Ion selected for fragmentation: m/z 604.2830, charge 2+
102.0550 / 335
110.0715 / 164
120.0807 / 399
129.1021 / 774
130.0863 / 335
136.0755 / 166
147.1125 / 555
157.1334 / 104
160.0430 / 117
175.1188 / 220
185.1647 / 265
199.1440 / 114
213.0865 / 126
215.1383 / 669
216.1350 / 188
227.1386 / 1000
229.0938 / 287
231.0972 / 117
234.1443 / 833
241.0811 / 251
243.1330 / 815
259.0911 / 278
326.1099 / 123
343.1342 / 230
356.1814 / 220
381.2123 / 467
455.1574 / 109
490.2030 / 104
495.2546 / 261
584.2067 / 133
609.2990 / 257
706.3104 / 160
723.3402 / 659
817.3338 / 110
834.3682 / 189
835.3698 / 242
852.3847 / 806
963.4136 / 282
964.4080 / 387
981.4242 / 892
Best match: [+42.0106]-AIEENNNFSK
Probability: 0.50
Other possibilities: [+42.0106]-ALEENNNFSK, probability 0.50
Leucine and isoleucine cannot be told apart here.
Neutral mass: 1206.551 Da
Peaks accounted for (best match): 102.0550 is immonium E, 120.0807 is immonium F, 129.1021 is y1-H2O+, 130.0863 is y1-NH3+, 147.1125 is y1+, 199.1440 is a2+, 215.1383 is internal-IE-CO, 216.1350 is y2-H2O+, 227.1386 is b2+, 229.0938 is internal-NN, 231.0972 is internal-EE-CO, 234.1443 is y2+, 241.0811 is internal-EE-H2O, 243.1330 is internal-IE, 259.0911 is internal-EE, 343.1342 is internal-NNN, 356.1814 is b3+, 381.2123 is y3+, 490.2030 is internal-NNNF, 495.2546 is y4+, 609.2990 is y5+, 706.3104 is y6-NH3+, 723.3402 is y6+, 834.3682 is y7-H2O+, 852.3847 is y7+, 963.4136 is y8-H2O+, 981.4242 is y8+

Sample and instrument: The sample derives from Homo sapiens. Conditions of this sample: run type: fraction series; material: post-mortem brain tissue; clinical group: dementia; fraction: ERLIC fraction 12. Cleavage enzyme: trypsin. Fragment ions were generated by HCD.